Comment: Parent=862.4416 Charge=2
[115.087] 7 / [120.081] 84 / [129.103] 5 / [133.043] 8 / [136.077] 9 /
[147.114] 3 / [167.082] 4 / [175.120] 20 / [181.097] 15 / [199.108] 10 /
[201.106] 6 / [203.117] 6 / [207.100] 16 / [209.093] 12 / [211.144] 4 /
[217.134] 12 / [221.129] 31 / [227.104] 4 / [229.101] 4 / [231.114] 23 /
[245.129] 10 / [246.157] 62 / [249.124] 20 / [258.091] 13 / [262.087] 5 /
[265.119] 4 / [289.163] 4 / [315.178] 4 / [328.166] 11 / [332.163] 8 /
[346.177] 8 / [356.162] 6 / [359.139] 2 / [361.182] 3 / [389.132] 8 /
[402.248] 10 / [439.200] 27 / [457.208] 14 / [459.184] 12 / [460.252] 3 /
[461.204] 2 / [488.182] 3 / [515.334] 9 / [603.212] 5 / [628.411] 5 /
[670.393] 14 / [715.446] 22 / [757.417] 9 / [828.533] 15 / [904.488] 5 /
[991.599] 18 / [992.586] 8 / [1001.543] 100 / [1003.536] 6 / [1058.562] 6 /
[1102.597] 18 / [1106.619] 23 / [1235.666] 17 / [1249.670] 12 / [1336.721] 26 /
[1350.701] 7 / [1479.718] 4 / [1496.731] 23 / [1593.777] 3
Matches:
1. EPFTFTPFSPIVDAR: secure, 99%
Explained intensity: 57%
Residues whose order the peaks leave open: E1-P2, P10-I11
Peak annotations: [(1001.54, "y9"), (120.08, "immonium F"), (246.16, "y2"), (221.13, "FT-CO internal"), (231.11, "FT-H2O internal"), (175.12, "y1"), (249.12, "FT internal"), (1102.60, "y10"), (457.21, "b4-H2O"), (670.39, "y6"), (209.09, "b2-H2O"), (217.13, "PF-CO internal"), (1249.67, "y11"), (199.11, "a2"), (245.13, "PF internal"), (757.42, "y7"), (332.16, "PFS internal"), (346.18, "a3"), (1350.70, "y12"), (356.16, "b3-H2O"), (904.49, "y8"), (211.14, "PI internal"), (227.10, "b2"), (361.18, "y3"), (460.25, "y4")]
Another precursor seems to contribute: MPC[Carbamidomethyl]TEDYLSLILNR [z=2] - b2 229.10, y2 289.16, b3 389.13, y3 402.25, y4 515.33, y5 628.41, y6 715.45, y7 828.53, y8 991.60, y9 1106.62, y10 1235.67, y11 1336.72

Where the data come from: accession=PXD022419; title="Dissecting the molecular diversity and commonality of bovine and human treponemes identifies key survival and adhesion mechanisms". Proteins were proteolysed with trypsin. For these measurements the instrument was Q Exactive.